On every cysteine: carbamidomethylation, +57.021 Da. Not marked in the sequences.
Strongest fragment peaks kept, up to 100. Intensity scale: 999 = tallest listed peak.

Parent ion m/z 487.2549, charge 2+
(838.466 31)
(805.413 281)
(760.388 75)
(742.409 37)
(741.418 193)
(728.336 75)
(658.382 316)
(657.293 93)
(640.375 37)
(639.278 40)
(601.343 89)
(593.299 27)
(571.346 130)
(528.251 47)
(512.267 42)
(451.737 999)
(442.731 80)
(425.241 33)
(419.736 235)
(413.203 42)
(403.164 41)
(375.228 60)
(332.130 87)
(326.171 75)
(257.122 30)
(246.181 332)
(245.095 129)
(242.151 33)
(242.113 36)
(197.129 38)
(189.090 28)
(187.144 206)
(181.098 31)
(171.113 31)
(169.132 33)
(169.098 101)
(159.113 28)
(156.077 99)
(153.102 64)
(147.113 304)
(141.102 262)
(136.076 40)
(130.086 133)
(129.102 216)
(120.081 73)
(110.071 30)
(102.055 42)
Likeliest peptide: APM[Oxidation]SPVEVK, probability 0.99
PTMs: oxidation on M3 | Chemical formula: C42H72N10O14S | Mass error: +0.2 ppm | Backbone bonds with an ion: 7 of 8 | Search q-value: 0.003 | Taxon: Ramazzottius varieornatus | Measured neutral mass: 972.495 Da
Annotated peaks:
- immonium E, 102.055
- y1-H2O, 129.102
- y1-NH3, 130.086
- a2, 141.102
- y1, 147.113
- b2, 169.098
- PV-CO internal, 169.132
- PV internal, 197.129
- PM[Oxidation] internal, 245.095
- y2, 246.181
- PVE internal, 326.171
- PM[Oxidation]S internal, 332.130
- y3, 375.228
- b4, 403.164
- SPVE internal, 413.203
- y8-CH4SO²⁺, 419.736
- PVEV internal, 425.241
- y8-H2O²⁺, 442.731
- y8²⁺, 451.737
- PM[Oxidation]SPV internal, 528.251
- y5, 571.346
- y6-H2O, 640.375
- PM[Oxidation]SPVE internal, 657.293
- y6, 658.382
- b7, 728.336
- y7-CH4SO, 741.418
- y7, 805.413
- y8-CH4SO, 838.466

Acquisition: Species listed for the study: Ramazzottius varieornatus and Hypsibius exemplaris. The sample: material: storage cells; treatment: starved 48 h. Protein digestion was performed with trypsin. How were the spectra acquired? On Orbitrap Exploris 480, using HCD.